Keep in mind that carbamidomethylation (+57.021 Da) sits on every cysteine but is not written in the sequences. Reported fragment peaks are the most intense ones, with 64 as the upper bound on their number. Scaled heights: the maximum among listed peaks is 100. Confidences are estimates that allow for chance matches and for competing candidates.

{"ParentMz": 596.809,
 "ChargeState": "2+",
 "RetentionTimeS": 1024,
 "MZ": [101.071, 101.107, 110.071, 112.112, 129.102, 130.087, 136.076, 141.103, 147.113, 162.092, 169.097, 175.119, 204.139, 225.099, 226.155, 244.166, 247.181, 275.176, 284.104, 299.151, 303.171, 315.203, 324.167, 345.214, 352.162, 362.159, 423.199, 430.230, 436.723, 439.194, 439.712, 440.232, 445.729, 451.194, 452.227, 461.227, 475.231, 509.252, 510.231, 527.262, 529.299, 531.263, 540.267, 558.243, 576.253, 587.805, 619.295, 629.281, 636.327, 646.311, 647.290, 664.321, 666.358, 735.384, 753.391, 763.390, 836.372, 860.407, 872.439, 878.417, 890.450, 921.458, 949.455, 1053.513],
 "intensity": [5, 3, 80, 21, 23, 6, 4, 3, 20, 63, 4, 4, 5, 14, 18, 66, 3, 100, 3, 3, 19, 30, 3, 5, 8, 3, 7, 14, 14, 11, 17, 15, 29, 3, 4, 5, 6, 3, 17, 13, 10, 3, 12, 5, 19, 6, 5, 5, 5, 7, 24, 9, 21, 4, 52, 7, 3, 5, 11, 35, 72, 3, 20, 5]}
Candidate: [Delta:H(2)C(2)]-IYHSHVDAPK
Chance of being right: 85%
Share of listed intensity explained: 82%
Cleavages seen: 9 of 9
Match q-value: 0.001
Source protein: Ceruloplasmin (Cp, Q61147)
Observed mass: 1191.603 Da
Matched peaks: y1 at 147.113; y2 at 244.166; y3 at 315.203; y4 at 430.230; y5 at 529.299; y6 at 666.358; y7 at 753.391; y8 at 890.450; y8^2 at 445.729; y9 at 1053.513; b2 at 303.171; b3 at 440.232; b4 at 527.262; b5 at 664.321; b6 at 763.390; b7 at 878.417; b7^2 at 439.712; b8 at 949.455; b8^2 at 475.231; y1-H2O at 129.102; y1-NH3 at 130.087; y2-H2O at 226.155; y7-H2O at 735.384; y8-H2O at 872.439; y8-H2O^2 at 436.723; b4-H2O at 509.252; b5-H2O at 646.311; b7-H2O at 860.407; a1 at 112.112; a2 at 275.176; a5 at 636.327; a8 at 921.458; p-H2O^2 at 587.805; internal AP-CO at 141.103; internal AP at 169.097; internal HS at 225.099; internal SHV at 324.167; internal HVD at 352.162; internal HSH at 362.159; internal HVDA at 423.199; internal SHVD at 439.194; internal HSHV at 461.227; immonium K at 101.107; immonium H at 110.071; immonium Y at 136.076

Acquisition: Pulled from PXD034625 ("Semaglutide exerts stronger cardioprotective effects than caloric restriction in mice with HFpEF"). Taxon: Mus musculus. Sample details: material: blood plasma. The protease here was trypsin. Peptides were fragmented with HCD.